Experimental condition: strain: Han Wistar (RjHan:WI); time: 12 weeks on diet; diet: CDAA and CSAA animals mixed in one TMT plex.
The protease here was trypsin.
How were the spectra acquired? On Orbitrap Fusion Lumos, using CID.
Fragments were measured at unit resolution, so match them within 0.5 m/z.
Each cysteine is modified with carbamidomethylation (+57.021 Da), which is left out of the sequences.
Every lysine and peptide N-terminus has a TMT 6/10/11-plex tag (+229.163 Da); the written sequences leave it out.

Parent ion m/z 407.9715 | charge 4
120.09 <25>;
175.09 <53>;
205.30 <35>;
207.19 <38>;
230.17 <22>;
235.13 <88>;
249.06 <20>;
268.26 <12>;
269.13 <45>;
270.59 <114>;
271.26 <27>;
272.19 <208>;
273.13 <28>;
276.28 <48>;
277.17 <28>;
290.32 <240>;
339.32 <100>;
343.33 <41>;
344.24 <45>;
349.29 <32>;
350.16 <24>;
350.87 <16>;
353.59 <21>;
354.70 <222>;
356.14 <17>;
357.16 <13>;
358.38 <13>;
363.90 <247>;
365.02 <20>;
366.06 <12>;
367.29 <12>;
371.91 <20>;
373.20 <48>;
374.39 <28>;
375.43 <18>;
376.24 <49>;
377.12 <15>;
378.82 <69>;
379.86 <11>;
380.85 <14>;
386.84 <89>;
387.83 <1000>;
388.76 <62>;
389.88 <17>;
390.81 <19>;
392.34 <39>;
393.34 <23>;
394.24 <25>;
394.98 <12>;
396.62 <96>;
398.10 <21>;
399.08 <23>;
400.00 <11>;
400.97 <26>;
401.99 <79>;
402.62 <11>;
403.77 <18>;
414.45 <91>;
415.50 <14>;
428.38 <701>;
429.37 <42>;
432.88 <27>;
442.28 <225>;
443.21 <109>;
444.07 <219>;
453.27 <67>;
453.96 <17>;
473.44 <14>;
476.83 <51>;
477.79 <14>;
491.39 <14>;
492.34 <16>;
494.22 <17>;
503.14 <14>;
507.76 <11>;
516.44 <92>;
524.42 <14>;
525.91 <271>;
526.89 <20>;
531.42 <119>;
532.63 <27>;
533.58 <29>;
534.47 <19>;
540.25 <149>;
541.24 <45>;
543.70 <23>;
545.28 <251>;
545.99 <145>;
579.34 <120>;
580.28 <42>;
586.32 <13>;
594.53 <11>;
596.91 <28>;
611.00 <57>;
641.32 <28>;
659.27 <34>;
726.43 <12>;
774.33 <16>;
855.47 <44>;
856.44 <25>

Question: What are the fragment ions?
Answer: 120.09: immonium F, 175.09: y1, 270.59: y4^2+, 272.19: y2, 290.32: b3^2+, 339.32: y5^2+, 343.33: b1, 363.90: b4^2+ or b7^3+, 387.83: y6^2+, 396.62: y9^3+, 414.45: a2, 428.38: b5^2+, 442.28: b2, 476.83: b6^2+, 525.91: y8^2+, 540.25: y4, 541.24: y4 iso1, 545.28: b7^2+, 579.34: b3, 580.28: b3 iso1, 855.47: b5, 856.44: b5 iso1

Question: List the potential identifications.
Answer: {"LVHFEPHMHPR": "secure, 99%"}

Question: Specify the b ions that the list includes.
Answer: b1, b2, b3, b5, b6 and b7.

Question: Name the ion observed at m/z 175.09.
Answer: m/z 175.09 is labelled y1, which refers to the last residue (R), charge 1+.